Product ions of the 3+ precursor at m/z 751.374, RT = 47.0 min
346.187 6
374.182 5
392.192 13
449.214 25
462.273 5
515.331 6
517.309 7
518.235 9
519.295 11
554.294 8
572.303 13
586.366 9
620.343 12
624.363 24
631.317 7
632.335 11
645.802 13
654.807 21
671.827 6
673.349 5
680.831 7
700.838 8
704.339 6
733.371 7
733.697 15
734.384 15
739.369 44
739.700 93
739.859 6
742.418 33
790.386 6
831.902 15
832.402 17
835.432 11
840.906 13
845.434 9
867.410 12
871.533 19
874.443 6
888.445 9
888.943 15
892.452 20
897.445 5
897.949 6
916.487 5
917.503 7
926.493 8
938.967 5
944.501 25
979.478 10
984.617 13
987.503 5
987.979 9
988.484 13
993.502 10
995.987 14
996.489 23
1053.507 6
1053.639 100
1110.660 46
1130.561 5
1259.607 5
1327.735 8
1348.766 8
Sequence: SGVNTLTTAVGEETGTNTGK[+56.0262]MK, probability 80%; else SGVNTLTTAVGEETGTNTGKMK[+56.0262], probability 5%
Precursor neutral mass: 2251.100 Da
Fragment matches for the first candidate:
mz,ion
462.273,y3
519.295,y4
620.343,y5
734.384,y6
835.432,y7
892.452,y8
993.502,y9
654.807,y12^2
704.339,y13^2
739.859,y14^2
790.386,y15^2
840.906,y16^2
897.445,y17^2
572.303,b6
673.349,b7
845.434,b9
944.501,b10
1130.561,b12
1259.607,b13
987.979,b20^2
1053.507,b21^2
874.443,y8-H2O
645.802,y12-H2O^2
831.902,y16-H2O^2
888.445,y17-H2O^2
888.943,y17-NH3^2
938.967,y18-H2O^2
995.987,y19-H2O^2
996.489,y19-NH3^2
554.294,b6-H2O
926.493,b10-H2O
832.402,y16-H2O^2 iso1
897.949,y17^2 iso1
988.484,b20^2 iso1

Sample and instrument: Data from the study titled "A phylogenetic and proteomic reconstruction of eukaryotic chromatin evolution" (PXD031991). Recorded for this sample: organism: Acanthamoeba castellanii; extract: acid-extracted histones. Protease: trypsin. Acquisition: CID on Orbitrap Fusion Lumos.